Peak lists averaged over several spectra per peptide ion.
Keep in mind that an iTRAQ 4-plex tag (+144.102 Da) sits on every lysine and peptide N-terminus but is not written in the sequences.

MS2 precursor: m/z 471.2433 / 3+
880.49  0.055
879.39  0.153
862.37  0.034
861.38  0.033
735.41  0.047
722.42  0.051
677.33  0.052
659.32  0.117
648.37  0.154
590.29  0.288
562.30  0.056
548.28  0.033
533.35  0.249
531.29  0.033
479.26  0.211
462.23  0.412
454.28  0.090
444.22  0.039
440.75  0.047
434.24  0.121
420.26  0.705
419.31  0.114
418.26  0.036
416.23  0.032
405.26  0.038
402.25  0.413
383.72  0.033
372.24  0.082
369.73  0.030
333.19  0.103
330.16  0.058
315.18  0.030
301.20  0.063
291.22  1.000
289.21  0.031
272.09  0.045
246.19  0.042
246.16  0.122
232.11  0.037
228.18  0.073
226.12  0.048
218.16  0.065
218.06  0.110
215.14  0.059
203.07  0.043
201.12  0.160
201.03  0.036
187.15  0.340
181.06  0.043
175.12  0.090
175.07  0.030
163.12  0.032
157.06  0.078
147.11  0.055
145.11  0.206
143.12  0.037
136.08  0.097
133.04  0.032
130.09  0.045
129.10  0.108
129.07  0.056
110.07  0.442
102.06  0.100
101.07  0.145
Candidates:
1. TSEQSSDIEK	secure, 99%
Mods: only the fixed ones; Chemical formula: C52[13C]6H98N14[15N]2O24; Explained intensity: 61%; Cleavages seen: 9 of 9; Species: Plasmodium falciparum
Assignments: 101.07 imm(Q), 102.06 imm(E), 145.11 intact tag, 157.06 int(SS-H2O), 175.07 int(SS), 203.07 int(SD), 218.16 a1, 246.16 b1, 291.22 y1, 315.18 b2-H2O, 333.19 b2, 402.25 y2-H2O, 420.26 y2, 434.24 a3, 444.22 b3-H2O, 462.23 b3, 533.35 y3, 562.30 a4, 590.29 b4, 648.37 y4, 659.32 b5-H2O, 677.33 b5, 735.41 y5, 861.38 b7-H2O, 862.37 b7-NH3, 879.39 b7

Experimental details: Taxonomy: Plasmodium falciparum. Ion dissociation was performed by HCD.